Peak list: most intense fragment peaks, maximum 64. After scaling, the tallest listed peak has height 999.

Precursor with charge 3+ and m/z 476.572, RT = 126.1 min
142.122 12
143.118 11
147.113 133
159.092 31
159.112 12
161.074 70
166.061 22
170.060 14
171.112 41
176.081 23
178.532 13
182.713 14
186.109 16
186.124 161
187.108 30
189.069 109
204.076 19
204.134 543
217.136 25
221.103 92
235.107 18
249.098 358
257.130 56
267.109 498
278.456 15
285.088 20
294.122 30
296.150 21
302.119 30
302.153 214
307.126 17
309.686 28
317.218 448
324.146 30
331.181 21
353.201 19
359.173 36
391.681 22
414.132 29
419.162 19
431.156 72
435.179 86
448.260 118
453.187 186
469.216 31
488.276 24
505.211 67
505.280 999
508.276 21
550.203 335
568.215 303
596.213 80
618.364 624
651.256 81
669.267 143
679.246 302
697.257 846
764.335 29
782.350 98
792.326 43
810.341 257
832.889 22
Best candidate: EHWDEILGMLGK, 0.99
Intensity explained: 89%
Bonds covered: 10 of 11
Protein: TPM domain-containing protein (Bd1209, Q6MNN5)
Residues: 159-170
Order taken from the database: E1-H2
Fragment assignments:
142.122 12 n/a
143.118 11 int LG-CO
147.113 133 y1
159.092 31 immonium W
159.112 12 y3++
161.074 70 int GM-CO
166.061 22 n/a
170.060 14 n/a
171.112 41 int LG
176.081 23 n/a
178.532 13 n/a
182.713 14 n/a
186.109 16 n/a
186.124 161 y2-H2O
187.108 30 y2-NH3
189.069 109 int GM
204.076 19 n/a
204.134 543 y2
217.136 25 n/a
221.103 92 n/a
235.107 18 n/a
249.098 358 b2-H2O
257.130 56 n/a
267.109 498 b2
278.456 15 n/a
285.088 20 n/a
294.122 30 n/a
296.150 21 int HW-CO
302.119 30 n/a
302.153 214 int LGM
307.126 17 n/a
309.686 28 y6++
317.218 448 y3
324.146 30 int HW
331.181 21 n/a
353.201 19 n/a
359.173 36 int GMLG
391.681 22 n/a
414.132 29 n/a
419.162 19 n/a
431.156 72 int WDE
435.179 86 b3-H2O
448.260 118 y4
453.187 186 b3
469.216 31 n/a
488.276 24 n/a
505.211 67 n/a
505.280 999 y5
508.276 21 n/a
550.203 335 b4-H2O
568.215 303 b4
596.213 80 n/a
618.364 624 y6
651.256 81 n/a
669.267 143 a5
679.246 302 b5-H2O
697.257 846 b5
764.335 29 n/a
782.350 98 a6
792.326 43 b6-H2O
810.341 257 b6
832.889 22 n/a

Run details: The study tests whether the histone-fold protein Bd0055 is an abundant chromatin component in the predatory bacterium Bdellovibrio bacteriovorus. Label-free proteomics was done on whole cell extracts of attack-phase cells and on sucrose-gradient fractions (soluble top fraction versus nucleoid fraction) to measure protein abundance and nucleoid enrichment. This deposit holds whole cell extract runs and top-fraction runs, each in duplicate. Sample details: organism: Bdellovibrio bacteriovorus; material: cells; extract: whole cell extract; method: Q Exactive, HCD, 120 min gradient. The proteins had been digested by trypsin. Fragmentation was carried out by HCD.